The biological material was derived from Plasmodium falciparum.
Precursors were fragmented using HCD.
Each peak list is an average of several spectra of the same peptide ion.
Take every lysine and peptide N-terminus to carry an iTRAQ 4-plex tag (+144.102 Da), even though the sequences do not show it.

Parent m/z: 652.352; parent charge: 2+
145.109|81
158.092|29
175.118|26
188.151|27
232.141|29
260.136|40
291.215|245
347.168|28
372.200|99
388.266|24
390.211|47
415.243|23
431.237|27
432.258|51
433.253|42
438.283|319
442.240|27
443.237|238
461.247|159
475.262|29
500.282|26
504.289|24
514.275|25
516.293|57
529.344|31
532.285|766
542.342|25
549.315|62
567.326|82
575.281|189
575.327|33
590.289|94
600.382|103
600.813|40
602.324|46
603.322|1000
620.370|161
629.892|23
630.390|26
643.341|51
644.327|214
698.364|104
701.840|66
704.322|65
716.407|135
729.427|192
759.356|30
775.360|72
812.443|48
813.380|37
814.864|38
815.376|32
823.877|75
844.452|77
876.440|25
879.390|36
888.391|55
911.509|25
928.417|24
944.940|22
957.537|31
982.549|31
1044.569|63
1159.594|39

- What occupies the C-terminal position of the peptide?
  R, that is, arginine.

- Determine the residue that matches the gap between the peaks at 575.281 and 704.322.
  With a residue mass of 129.043, glutamate (E) matches the gap of 129.041.

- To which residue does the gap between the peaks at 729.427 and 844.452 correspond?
  The spacing of 115.025 matches aspartate (D), whose residue mass is 115.027.

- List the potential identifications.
  DSLDEALQLR
Estimated confidence: 99%
Next best: none

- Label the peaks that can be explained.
  145.109 (intact tag), 158.092 (y1-17), 175.118 (y1), 232.141 (a1), 260.136 (b1), 347.168 (b2), 432.258 (a3), 442.240 (b3-18), 514.275 (y9-17^2+), 529.344 (y4), 575.281 (b4), 600.382 (y5), 643.341 (parent-18^2+), 704.322 (b5), 729.427 (y6), 775.360 (b6), 844.452 (y7), 957.537 (y8), 1044.569 (y9)

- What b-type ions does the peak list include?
  b1, b2, b4, b5 and b6.

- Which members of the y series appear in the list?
  y1, y4, y5, y6, y7, y8 and y9.

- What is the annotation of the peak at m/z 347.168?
  The ion at m/z 347.168 is b2, corresponding to the first 2 residues (DS), charge 1+.